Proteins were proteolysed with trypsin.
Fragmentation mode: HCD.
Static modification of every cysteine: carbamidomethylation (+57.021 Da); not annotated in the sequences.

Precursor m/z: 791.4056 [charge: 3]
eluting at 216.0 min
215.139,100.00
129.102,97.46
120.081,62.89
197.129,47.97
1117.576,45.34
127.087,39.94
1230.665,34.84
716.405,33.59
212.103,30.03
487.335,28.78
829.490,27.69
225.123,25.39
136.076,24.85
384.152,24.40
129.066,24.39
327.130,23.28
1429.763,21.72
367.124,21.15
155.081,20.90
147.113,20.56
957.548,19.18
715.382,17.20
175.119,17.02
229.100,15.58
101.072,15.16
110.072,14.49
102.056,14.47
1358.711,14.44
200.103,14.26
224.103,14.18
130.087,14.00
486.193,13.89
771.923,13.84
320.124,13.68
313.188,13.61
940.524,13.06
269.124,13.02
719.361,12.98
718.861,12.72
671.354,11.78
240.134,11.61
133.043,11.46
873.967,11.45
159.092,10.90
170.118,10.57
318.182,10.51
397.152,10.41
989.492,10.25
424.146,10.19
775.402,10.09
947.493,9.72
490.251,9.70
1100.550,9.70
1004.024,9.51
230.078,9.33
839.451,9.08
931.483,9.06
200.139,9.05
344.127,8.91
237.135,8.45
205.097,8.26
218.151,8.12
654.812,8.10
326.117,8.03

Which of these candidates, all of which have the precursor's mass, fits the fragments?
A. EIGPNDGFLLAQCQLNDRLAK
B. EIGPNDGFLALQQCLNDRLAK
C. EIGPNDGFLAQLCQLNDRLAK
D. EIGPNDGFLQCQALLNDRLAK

Answer C: EIGPNDGFLAQLCQLNDRLAK. For the b and y ions, the match counts are 12 for A, 12 for B, 14 for C and 10 for D.

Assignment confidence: 0.99
Explained peaks: 101.07 = Q immonium; 102.06 = a1; 120.08 = F immonium; 127.09 = int. GP-28; 129.10 = y1-18; 130.09 = y1-17; 133.04 = C(cam) immonium; 147.11 = y1; 155.08 = int. GP; 200.10 = int. AQ; 200.14 = y2-18; 205.10 = int. GF; 212.10 = int. PN; 215.14 = a2; 218.15 = y2; 225.12 = b2-18; 230.08 = int. ND; 269.12 = int. GPN; 313.19 = int. LAQ; 318.18 = int. GFL; 320.12 = int. DGF; 327.13 = int. PND; 384.15 = int. GPND; 487.34 = y4; 671.35 = y11-17(2+); 715.38 = y12(2+); 716.41 = y6; 771.92 = y13(2+); 829.49 = y7; 873.97 = y15(2+); 931.48 = y16(2+); 940.52 = y8-17; 957.55 = y8; 1100.55 = y9-17; 1117.58 = y9; 1230.67 = y10; 1358.71 = y11; 1429.76 = y12